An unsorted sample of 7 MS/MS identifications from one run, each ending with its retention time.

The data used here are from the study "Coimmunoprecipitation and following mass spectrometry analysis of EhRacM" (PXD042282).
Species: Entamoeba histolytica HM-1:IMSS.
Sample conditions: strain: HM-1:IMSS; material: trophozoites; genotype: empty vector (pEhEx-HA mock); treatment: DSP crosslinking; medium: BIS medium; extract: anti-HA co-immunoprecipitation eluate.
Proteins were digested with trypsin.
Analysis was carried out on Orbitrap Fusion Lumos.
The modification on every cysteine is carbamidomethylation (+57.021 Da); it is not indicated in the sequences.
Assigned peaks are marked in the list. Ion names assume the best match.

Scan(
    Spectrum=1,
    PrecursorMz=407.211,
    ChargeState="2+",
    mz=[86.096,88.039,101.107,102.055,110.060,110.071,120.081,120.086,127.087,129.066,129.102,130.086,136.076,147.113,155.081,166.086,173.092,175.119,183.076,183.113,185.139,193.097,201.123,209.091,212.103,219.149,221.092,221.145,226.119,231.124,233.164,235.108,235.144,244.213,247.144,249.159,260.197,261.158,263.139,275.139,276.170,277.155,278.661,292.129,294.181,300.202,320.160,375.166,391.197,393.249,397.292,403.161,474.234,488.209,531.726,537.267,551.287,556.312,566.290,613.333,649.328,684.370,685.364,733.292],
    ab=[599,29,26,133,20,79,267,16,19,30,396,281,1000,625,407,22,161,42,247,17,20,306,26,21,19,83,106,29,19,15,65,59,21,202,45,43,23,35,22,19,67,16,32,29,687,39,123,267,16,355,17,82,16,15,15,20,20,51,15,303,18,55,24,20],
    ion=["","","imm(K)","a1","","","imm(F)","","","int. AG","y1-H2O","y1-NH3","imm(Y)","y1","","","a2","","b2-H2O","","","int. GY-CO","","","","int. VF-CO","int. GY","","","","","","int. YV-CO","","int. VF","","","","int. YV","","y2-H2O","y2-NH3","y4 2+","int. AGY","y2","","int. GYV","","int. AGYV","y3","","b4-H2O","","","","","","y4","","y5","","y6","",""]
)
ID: EAGYVFK
Assignment confidence: 0.99
Elution time: 40.8 minutes

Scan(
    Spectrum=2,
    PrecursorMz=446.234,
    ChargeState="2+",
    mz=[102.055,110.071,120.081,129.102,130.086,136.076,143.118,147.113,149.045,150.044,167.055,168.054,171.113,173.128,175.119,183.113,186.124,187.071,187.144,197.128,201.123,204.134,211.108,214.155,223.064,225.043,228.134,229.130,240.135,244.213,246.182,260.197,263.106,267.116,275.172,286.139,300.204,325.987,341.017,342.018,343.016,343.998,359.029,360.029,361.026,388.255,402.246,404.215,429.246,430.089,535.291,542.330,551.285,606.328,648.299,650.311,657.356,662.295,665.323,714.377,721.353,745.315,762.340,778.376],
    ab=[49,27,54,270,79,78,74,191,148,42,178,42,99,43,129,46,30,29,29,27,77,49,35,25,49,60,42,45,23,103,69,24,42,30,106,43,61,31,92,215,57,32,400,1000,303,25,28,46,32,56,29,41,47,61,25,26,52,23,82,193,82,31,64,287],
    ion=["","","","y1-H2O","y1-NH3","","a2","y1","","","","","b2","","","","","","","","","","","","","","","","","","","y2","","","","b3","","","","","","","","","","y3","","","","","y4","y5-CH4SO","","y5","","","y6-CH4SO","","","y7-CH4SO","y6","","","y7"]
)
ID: LGDAM[Oxidation]QLK
Assignment confidence: 0.99
Another precursor seems to contribute: INNFEAGK, 2+, precursor 446.73. Ions: y2 204.134, b2 228.134, y3 275.172, y4 404.215, y5 551.285, y6 665.323
Elution time: 28.6 minutes

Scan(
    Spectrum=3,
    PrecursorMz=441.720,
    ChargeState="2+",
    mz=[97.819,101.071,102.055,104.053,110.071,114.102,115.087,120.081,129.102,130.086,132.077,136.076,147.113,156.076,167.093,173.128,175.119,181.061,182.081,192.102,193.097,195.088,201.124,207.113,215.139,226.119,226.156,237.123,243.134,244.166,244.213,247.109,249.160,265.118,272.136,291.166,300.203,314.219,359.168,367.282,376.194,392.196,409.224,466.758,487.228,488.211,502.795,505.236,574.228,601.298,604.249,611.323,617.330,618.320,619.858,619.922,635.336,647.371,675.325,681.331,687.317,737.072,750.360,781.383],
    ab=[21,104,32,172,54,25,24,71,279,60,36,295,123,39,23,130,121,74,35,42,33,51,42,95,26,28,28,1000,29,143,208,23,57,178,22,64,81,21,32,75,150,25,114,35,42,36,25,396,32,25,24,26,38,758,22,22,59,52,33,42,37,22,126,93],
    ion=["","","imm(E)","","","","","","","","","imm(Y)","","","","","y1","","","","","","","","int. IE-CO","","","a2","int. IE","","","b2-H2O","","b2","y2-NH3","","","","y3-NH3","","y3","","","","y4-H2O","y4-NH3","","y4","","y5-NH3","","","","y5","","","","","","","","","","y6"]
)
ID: TYIESNR
Assignment confidence: 0.99
Elution time: 24.4 minutes

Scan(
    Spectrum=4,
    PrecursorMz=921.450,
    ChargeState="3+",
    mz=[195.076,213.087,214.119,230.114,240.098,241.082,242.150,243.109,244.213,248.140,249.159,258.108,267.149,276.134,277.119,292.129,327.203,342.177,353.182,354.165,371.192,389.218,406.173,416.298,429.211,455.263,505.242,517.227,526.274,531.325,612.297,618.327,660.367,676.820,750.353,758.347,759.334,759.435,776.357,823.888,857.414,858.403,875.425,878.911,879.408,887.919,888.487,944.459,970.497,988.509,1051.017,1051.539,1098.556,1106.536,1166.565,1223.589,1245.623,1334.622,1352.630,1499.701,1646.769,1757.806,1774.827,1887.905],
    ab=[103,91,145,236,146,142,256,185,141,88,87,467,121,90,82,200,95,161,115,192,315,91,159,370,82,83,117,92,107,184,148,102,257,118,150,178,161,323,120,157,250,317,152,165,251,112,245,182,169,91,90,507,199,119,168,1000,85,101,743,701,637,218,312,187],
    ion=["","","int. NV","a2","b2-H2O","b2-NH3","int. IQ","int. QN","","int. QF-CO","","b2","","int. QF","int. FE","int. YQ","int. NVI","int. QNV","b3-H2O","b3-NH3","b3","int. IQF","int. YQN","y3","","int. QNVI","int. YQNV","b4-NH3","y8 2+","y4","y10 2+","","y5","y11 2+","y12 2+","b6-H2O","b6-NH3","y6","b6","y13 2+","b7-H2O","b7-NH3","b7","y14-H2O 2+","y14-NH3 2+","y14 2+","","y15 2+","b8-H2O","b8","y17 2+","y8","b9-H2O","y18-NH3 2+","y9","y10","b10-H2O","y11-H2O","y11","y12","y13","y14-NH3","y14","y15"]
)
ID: QELYQNVIQFFEGDYEVEDKLR
Assignment confidence: 0.99
Elution time: 87.7 minutes

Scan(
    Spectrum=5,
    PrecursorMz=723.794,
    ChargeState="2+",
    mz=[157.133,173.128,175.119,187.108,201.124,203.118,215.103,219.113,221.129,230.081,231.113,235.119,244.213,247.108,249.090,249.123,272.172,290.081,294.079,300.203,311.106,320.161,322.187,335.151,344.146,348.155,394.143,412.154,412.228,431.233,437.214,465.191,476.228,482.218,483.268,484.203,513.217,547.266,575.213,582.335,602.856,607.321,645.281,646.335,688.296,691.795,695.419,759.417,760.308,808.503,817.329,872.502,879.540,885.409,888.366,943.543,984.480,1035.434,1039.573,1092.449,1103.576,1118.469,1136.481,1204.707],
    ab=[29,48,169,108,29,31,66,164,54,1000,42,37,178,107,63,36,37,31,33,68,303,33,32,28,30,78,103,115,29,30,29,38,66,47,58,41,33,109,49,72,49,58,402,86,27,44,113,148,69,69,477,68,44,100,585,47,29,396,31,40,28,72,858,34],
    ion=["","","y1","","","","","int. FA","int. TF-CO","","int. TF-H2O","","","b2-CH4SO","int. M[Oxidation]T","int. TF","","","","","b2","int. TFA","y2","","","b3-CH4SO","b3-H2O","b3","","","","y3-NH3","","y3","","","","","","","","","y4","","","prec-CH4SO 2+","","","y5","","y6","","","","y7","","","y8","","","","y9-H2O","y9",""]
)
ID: YM[Oxidation]TFAGDYCFR
Assignment confidence: 0.99
Another precursor seems to contribute: DVECAILVAGM[Oxidation]PR, 2+, precursor 723.86. Ions: b2 215.103, y2 272.172, b3 344.146, y4 476.228, y5 547.266, b5 575.213, y6 646.335, b6 688.296, y7 759.417, y8 872.502, y9 943.543, y10 1103.576
Elution time: 60.8 minutes

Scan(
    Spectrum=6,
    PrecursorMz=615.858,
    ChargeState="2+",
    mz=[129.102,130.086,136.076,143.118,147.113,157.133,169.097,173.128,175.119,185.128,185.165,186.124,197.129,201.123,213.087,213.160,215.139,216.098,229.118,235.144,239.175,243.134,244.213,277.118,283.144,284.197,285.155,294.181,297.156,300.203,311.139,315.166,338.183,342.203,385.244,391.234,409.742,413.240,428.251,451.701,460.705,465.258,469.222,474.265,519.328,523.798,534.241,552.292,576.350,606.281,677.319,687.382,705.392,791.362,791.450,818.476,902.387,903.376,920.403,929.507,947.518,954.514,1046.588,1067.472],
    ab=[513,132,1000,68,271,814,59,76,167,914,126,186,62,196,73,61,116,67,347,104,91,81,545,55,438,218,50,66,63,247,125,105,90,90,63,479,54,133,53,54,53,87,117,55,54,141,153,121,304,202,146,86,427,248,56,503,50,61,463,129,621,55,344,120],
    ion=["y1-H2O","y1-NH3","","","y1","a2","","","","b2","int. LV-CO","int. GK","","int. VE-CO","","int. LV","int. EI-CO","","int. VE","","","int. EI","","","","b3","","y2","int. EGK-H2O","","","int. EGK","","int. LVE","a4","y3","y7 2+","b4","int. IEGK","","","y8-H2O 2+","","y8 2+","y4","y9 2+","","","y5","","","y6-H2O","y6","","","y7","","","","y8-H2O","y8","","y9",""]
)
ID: ALVEIEGKPFK
Assignment confidence: 0.99
Elution time: 52.1 minutes

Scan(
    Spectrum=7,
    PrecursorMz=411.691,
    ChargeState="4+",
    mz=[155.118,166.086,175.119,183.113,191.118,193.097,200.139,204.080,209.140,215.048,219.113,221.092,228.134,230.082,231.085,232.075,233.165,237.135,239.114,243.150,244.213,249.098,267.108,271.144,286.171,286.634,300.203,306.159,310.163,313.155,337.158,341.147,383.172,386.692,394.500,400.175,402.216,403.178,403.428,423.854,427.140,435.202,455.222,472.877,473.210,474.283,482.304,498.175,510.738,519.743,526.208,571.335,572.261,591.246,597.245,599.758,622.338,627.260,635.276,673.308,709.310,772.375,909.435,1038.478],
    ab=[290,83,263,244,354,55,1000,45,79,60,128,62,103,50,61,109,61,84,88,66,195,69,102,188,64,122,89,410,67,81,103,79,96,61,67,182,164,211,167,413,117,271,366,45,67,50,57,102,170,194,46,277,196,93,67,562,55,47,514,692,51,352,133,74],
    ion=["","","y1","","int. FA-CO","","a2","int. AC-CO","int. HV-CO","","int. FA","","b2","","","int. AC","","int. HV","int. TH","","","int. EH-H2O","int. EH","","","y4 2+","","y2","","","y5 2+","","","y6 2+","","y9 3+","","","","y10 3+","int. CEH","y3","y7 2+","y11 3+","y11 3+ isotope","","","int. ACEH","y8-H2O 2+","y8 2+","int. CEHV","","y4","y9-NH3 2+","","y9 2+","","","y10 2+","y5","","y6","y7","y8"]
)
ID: NIFACEHVTHEMR
Assignment confidence: 0.99
Elution time: 42.7 minutes